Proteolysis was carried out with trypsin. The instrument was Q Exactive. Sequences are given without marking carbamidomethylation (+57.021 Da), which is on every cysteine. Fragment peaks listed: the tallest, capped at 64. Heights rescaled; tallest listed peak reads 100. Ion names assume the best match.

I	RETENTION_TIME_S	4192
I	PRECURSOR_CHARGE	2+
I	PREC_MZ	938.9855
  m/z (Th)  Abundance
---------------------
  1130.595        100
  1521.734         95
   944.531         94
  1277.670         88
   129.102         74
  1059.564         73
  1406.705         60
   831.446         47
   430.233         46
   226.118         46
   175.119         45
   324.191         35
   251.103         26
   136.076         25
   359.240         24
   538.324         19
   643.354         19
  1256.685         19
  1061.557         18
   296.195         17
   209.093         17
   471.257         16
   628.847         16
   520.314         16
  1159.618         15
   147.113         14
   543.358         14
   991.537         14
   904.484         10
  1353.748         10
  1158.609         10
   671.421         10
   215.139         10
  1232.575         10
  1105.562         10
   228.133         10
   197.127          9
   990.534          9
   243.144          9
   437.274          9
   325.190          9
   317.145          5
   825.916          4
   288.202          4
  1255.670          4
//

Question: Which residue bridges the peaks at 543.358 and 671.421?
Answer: A gap of 128.063 fits glutamine (Q), residue mass 128.059.

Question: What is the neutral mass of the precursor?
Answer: Multiplying (m/z − 1.00728) by 2 gives a neutral mass of 1875.956 Da.

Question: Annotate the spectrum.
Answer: 175.119 = y1; 228.133 = b2; 243.144 = internal NK; 288.202 = y2; 359.240 = y3; 471.257 = b4; 543.358 = y5; 671.421 = y6; 831.446 = y7; 944.531 = y8; 1059.564 = y9; 1130.595 = y10; 1277.670 = y11; 1406.705 = y12; 1521.734 = y13

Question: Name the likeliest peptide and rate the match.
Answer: INKDEFADLCQAIALR
How sure: firm

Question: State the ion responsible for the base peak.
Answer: m/z 1130.595 is due to y10, that is, the last 10 residues (ADLCQAIALR), charge 1+.